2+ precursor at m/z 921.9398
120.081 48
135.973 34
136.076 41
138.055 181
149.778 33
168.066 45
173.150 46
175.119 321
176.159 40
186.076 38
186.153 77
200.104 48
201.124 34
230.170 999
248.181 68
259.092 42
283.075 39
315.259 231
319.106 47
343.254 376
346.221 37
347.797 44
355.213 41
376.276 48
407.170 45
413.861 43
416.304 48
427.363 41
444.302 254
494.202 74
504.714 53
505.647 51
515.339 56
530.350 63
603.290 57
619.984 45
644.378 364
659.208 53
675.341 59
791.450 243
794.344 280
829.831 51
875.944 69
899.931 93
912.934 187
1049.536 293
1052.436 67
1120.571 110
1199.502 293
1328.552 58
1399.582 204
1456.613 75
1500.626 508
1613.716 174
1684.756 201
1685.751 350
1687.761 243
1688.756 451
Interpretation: (tmt)-LTAEFEEAQ(deam)TSAC(cam)R
Probability correct: 75%
Peak annotations: 175.119 = y1, 794.344 = y7, 1052.436 = y9, 1199.502 = y10, 1328.552 = y11, 1399.582 = y12, 1500.626 = y13, 343.254 = b1, 444.302 = b2, 515.339 = b3, 644.378 = b4, 791.450 = b5, 1049.536 = b7, 1120.571 = b8, 315.259 = a1, 416.304 = a2, 912.934 = parent-H2O 2+, 259.092 = int EE, 319.106 = int SAC(cam), 120.081 = imm F, 230.170 = intact tag

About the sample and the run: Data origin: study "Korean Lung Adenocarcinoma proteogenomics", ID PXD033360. Species sampled: Homo sapiens. Sample details: material: lung tissue; clinical group: never-smoker lung adenocarcinoma without EGFR or ALK alteration; extract: tryptic peptides, high-pH reversed-phase fraction, global proteome; fraction: 10. Digested with trypsin. Fragmentation: HCD; instrument: Q Exactive.